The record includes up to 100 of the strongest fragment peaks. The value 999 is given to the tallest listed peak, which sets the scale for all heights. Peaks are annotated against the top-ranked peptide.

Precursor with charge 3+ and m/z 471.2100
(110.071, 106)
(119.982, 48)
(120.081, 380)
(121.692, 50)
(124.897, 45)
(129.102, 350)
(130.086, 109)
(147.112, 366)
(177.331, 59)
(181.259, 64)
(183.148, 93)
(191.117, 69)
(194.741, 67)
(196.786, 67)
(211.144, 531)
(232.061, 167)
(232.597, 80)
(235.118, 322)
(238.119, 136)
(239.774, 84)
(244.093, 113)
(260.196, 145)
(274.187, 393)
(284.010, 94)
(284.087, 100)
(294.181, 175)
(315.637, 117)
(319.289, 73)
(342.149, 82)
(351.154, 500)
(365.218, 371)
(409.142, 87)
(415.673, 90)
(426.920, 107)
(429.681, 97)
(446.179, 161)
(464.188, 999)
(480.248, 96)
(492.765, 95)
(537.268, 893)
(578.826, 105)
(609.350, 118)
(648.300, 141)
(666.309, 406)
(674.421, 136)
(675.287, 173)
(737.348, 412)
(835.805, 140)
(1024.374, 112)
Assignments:
- b4+, 464.188
- y5+, 537.268
- y7+, 737.348
- y6+, 666.309
- F immonium, 120.081
- y3+, 365.218
- y1+, 147.112
- y1-H2O+, 129.102
- b2+, 235.118
- y2+, 294.181
- b6+, 675.287
- b4-H2O+, 446.179
- y6-H2O+, 648.300
- int GDA, 244.093
- y1-NH3+, 130.086
- H immonium, 110.071
- y4+, 480.248
- b4++, 232.597
Shortlist:
- PHNDPNAQ(deam)GDAFK	0.90
Monoisotopic mass: 1410.6164 Da
Error: -5.8 ppm
Backbone bonds with an ion: 9 of 12
Protein match: U1 small nuclear ribonucleoprotein 70 kDa (SNRNP70, P08621)
Protein positions: 91-103
Protein's organism: Homo sapiens
Measured neutral mass: 1410.608 Da
Order taken from the database: P1-H2, N3-D4, P5-N6

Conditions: In terms of species, the sample is from Homo sapiens. The spectra were recorded with HCD fragmentation.